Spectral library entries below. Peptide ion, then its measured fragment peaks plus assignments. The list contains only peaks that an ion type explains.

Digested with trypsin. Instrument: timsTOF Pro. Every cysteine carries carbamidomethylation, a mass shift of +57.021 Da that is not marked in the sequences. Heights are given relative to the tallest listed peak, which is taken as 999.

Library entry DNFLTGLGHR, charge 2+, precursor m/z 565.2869
640.346[999] y6
753.428[526] y7
539.299[405] y5
377.144[162] b3
900.496[147] y8
230.073[104] b2
574.240[86] b5-17
522.272[83] y5-17
622.336[76] y6-18
369.196[65] y3
735.418[57] y7-18
473.196[55] b4-17
482.283[52] y4
882.485[51] y8-18
623.322[43] y6-17
295.152[41] y2-17
490.227[40] b4
How sure: 99%